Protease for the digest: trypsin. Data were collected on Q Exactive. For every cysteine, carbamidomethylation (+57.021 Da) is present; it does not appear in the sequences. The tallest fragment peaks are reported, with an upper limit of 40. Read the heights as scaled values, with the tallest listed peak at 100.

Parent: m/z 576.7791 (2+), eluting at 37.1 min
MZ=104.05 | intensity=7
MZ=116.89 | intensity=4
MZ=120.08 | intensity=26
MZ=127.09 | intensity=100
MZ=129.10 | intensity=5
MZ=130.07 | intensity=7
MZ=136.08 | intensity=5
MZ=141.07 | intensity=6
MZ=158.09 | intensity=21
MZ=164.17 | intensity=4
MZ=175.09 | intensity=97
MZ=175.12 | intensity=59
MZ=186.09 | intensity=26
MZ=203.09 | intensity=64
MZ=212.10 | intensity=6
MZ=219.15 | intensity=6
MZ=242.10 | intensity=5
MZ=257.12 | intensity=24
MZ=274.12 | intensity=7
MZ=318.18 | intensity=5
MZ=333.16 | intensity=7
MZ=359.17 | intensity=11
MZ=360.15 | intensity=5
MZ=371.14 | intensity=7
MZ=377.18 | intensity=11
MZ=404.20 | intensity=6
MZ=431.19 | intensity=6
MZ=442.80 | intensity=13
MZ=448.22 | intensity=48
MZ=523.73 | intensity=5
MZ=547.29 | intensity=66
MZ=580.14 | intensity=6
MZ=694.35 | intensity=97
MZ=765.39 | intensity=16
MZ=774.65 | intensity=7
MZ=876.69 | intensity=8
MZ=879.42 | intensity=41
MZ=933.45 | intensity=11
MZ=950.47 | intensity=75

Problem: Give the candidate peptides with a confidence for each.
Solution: AMANAFVASDR
P(correct): 99%
Alternative assignments: none

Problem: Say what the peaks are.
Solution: 175.09 [a2], 694.35 [y6], 950.47 [y9], 547.29 [y5], 203.09 [b2], 175.12 [y1], 448.22 [y4], 120.08 [imm. F], 186.09 [int(AN)], 257.12 [int(ANA)], 158.09 [y1-17], 765.39 [y7], 359.17 [y3-18], 377.18 [y3], 933.45 [y9-17], 104.05 [imm. M], 333.16 [int(NAF)], 371.14 [b4-17], 274.12 [b3], 431.19 [y4-17], 404.20 [int(ANAF)], 360.15 [y3-17], 318.18 [int(AFV)]

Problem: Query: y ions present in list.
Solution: y1, y3, y4, y5, y6, y7 and y9.